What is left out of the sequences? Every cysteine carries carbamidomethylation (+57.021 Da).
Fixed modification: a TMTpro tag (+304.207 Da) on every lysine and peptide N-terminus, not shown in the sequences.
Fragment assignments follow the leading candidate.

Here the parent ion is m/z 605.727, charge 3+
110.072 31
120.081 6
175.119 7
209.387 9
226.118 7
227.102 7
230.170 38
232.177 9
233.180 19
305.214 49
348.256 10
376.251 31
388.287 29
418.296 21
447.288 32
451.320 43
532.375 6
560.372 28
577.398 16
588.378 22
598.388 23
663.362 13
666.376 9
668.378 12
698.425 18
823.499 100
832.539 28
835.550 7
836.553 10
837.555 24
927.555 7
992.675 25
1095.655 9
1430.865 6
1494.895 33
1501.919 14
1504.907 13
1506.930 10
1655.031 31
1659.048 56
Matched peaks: 120.081 immonium F; 305.214 intact tag; 348.256 a1; 376.251 b1; 447.288 b2; 451.320 y1; 532.375 a3; 560.372 b3; 598.388 y2; 823.499 y4; 992.675 b4
Call: AALKPQFK - near certain
PTMs: only the fixed ones; Formula: C67[13C]21H146N14[15N]6O19; Calculated monoisotopic mass: 1814.1600 Da; Backbone bonds with an ion: 6 of 7; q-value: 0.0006; Protein match: ATP synthase subunit epsilon, mitochondrial (ATP5F1E, A0A9F2WDF6); Protein positions: 25-32; Measured neutral mass: 1814.159 Da; Order not shown by the fragments: P5-Q6

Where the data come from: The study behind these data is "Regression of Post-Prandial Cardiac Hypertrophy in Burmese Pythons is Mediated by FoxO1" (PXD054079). Taxonomy: Python bivittatus. The sample: material: heart ventricle tissue; mixed: pooled feeding timepoints (TMT multiplex). Proteins were cut into peptides with trypsin. The experiment used Q Exactive HF-X as its mass spectrometer. Multiply charged fragments may be listed at their singly charged m/z, since the data were charge-deconvoluted.